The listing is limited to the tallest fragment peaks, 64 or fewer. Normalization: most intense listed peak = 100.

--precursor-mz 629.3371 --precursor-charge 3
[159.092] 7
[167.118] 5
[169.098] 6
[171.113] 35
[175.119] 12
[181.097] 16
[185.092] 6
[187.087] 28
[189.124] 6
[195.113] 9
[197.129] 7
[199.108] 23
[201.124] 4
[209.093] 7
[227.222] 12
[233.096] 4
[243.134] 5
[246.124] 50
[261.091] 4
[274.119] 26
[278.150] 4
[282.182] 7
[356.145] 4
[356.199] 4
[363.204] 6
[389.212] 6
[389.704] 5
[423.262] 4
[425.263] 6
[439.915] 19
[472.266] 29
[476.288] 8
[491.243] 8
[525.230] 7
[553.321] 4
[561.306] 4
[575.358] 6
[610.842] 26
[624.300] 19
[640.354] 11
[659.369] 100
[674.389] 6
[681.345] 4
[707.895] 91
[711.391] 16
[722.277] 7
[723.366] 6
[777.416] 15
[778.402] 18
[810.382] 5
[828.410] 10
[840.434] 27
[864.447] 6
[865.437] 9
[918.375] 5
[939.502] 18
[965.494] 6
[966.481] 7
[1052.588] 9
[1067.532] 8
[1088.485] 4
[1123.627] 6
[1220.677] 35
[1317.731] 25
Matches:
1) SWPTPPPALVEASQHLR (prob. 99%)
PTMs: none | Calculated monoisotopic mass: 1884.9846 Da | Precursor mass error: +2.6 ppm | Share of listed intensity explained: 66% | Source protein: Unconventional myosin-Ic (myo1cb, A0A286Y9H2) | Organism: Danio rerio
Assignments:
[159.092] 7 <W immonium>
[167.118] 5 <internal PP-CO>
[169.098] 6 <internal PA>
[171.113] 35 <internal PT-CO>
[175.119] 12 <y1>
[181.097] 16 <internal PT-H2O>
[185.092] 6 <unassigned>
[187.087] 28 <unassigned>
[189.124] 6 <unassigned>
[195.113] 9 <internal PP>
[197.129] 7 <unassigned>
[199.108] 23 <internal PT>
[201.124] 4 <unassigned>
[209.093] 7 <unassigned>
[227.222] 12 <unassigned>
[233.096] 4 <unassigned>
[243.134] 5 <unassigned>
[246.124] 50 <a2>
[261.091] 4 <unassigned>
[274.119] 26 <b2>
[278.150] 4 <unassigned>
[282.182] 7 <internal PAL>
[356.145] 4 <unassigned>
[356.199] 4 <y6++>
[363.204] 6 <internal PPPA>
[389.212] 6 <unassigned>
[389.704] 5 <unassigned>
[423.262] 4 <unassigned>
[425.263] 6 <y3>
[439.915] 19 <unassigned>
[472.266] 29 <unassigned>
[476.288] 8 <internal PPPAL>
[491.243] 8 <unassigned>
[525.230] 7 <unassigned>
[553.321] 4 <y4>
[561.306] 4 <internal PTPPPA>
[575.358] 6 <internal PPPALV>
[610.842] 26 <y11++>
[624.300] 19 <unassigned>
[640.354] 11 <y5>
[659.369] 100 <y12++>
[674.389] 6 <unassigned>
[681.345] 4 <unassigned>
[707.895] 91 <y13++>
[711.391] 16 <y6>
[722.277] 7 <unassigned>
[723.366] 6 <unassigned>
[777.416] 15 <unassigned>
[778.402] 18 <unassigned>
[810.382] 5 <unassigned>
[828.410] 10 <unassigned>
[840.434] 27 <y7>
[864.447] 6 <unassigned>
[865.437] 9 <unassigned>
[918.375] 5 <unassigned>
[939.502] 18 <y8>
[965.494] 6 <unassigned>
[966.481] 7 <unassigned>
[1052.588] 9 <y9>
[1067.532] 8 <unassigned>
[1088.485] 4 <unassigned>
[1123.627] 6 <y10>
[1220.677] 35 <y11>
[1317.731] 25 <y12>

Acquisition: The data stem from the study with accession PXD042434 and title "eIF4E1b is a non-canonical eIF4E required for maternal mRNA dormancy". The sample was sourced from Danio rerio. Peptides were produced with trypsin as the protease. The fragmentation method was HCD.